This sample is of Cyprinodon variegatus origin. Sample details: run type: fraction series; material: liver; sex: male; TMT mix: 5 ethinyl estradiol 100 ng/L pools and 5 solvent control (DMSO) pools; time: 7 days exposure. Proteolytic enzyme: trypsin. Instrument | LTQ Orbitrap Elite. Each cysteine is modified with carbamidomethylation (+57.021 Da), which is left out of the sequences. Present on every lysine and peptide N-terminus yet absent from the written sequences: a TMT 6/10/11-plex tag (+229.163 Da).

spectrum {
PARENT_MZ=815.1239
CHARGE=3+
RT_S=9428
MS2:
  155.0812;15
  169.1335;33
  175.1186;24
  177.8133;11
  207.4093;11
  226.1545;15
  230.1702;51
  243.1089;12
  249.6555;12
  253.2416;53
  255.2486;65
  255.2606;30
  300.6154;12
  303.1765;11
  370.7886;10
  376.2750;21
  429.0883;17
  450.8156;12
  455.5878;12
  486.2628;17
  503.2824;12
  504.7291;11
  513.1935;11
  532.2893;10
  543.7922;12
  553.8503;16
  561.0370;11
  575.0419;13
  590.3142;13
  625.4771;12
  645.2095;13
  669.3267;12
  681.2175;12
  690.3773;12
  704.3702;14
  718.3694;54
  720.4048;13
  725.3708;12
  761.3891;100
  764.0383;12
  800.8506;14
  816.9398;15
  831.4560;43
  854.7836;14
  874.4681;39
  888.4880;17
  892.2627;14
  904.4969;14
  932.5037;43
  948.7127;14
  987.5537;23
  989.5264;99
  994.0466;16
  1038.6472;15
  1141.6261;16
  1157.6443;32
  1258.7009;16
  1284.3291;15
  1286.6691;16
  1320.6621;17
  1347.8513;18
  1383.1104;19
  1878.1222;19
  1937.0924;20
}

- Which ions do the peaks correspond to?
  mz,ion
175.1186,y1
230.1702,whole tag
303.1765,y2
503.2824,b2
590.3142,b3
690.3773,a4
704.3702,y6
718.3694,b4
761.3891,y7
831.4560,b5
874.4681,y8
932.5037,b6
987.5537,y9
989.5264,b7
1157.6443,y11
1258.7009,y12

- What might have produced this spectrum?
  1. LCSQLTGPVTGLLIGQSSVQR: almost certain

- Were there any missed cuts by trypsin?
  None present.